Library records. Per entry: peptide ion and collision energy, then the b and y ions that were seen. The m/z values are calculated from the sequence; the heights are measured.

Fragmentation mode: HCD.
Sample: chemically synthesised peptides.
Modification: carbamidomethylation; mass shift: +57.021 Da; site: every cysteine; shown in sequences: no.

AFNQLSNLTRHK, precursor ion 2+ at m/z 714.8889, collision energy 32
147.113 = 13 y1 / 219.113 = 25 b2 / 284.172 = 17 y2 / 333.156 = 19 b3 / 428.243 = 2 y7^2+ / 440.273 = 13 y3 / 461.214 = 25 b4 / 484.785 = 3 y8^2+ /
541.320 = 22 y4 / 548.815 = 7 y9^2+ / 573.307 = 3 b10^2+ / 574.298 = 11 b5 / 605.836 = 35 y10^2+ / 641.836 = 6 b11^2+ / 654.405 = 12 y5 / 661.330 = 2 b6 /
679.370 = 12 y11^2+ / 768.448 = 25 y6 / 855.480 = 100 y7 / 888.457 = 3 b8 / 968.564 = 53 y8 / 1096.622 = 16 y9 / 1145.606 = 16 b10 / 1210.665 = 15 y10 /
1282.665 = 6 b11

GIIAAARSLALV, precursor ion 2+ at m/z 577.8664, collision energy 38
118.086 = 17 y1 / 171.113 = 31 b2 / 231.170 = 30 y2 / 284.197 = 33 b3 / 355.234 = 9 b4 / 370.724 = 2 b8^2+ / 426.271 = 3 b5 / 497.308 = 1 b6 /
653.409 = 8 b7 / 658.425 = 8 y6 / 729.462 = 28 y7 / 740.441 = 16 b8 / 800.499 = 59 y8 / 853.525 = 22 b9 / 871.536 = 100 y9 / 924.562 = 77 b10 /
984.620 = 28 y10 / 1037.647 = 11 b11

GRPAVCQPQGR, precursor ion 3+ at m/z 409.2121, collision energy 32
175.119 = 8 y1 / 214.130 = 9 b2 / 229.130 = 15 y4^2+ / 232.140 = 8 y2 / 241.148 = 5 b5^2+ / 321.163 = 9 b6^2+ / 360.199 = 10 y3 / 382.220 = 34 b4 /
457.252 = 100 y4 / 481.288 = 50 b5 / 585.310 = 8 y5 / 641.319 = 11 b6 / 745.341 = 4 y6 / 769.377 = 6 b7 / 994.489 = 1 b9